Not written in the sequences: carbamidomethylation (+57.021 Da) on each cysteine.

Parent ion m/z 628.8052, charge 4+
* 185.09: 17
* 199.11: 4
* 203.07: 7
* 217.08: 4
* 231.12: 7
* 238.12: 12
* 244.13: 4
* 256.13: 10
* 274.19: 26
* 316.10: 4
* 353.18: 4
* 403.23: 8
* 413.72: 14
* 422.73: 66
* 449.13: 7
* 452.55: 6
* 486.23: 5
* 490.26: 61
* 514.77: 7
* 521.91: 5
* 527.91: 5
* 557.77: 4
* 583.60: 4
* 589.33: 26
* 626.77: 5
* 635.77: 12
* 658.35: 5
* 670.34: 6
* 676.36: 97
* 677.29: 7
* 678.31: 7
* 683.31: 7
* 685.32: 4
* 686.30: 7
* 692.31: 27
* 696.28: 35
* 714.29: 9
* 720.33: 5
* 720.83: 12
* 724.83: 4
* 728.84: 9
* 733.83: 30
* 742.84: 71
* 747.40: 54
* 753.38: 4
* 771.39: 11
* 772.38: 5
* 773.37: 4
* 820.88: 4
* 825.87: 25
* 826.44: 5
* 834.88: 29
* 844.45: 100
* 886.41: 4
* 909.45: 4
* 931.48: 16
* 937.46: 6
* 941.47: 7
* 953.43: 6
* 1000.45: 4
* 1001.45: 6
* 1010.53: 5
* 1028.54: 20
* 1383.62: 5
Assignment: DSMDKHPKDESITPSPASVSEVR (confidence 0.99)
Molecular formula: C104H170N30O40S; Share of listed intensity explained: 86%; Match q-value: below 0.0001; Species: Chaetomium thermophilum
Ion assignments:
274.19 → y2
403.23 → y3
490.26 → y4
589.33 → y5
676.36 → y6
747.40 → y7
844.45 → y8
422.73 → y8²⁺
931.48 → y9
1028.54 → y10
514.77 → y10²⁺
203.07 → b2
449.13 → b4
714.29 → b6
635.77 → b11²⁺
1383.62 → b12
692.31 → b12²⁺
742.84 → b13²⁺
527.91 → b14³⁺
834.88 → b15²⁺
658.35 → y6-H2O
826.44 → y8-H2O
413.72 → y8-H2O²⁺
1010.53 → y10-H2O
316.10 → b3-H2O
696.28 → b6-H2O
626.77 → b11-H2O²⁺
683.31 → b12-H2O²⁺
733.83 → b13-H2O²⁺
825.87 → b15-H2O²⁺
953.43 → b18-H2O²⁺
686.30 → a6
185.09 → int. PS
199.11 → int. TP
217.08 → int. ES
238.12 → int. SPA-H2O
244.13 → int. DK
256.13 → int. SPA
353.18 → int. PSPA
670.34 → int. PKDESI

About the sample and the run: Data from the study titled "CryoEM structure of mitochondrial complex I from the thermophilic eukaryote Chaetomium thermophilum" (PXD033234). Species sampled: Thermochaetoides thermophila. Experimental condition: material: purified mitochondrial complex I. Proteins were cut into peptides with trypsin. Fragment spectra were generated by HCD and measured on Orbitrap Fusion Lumos.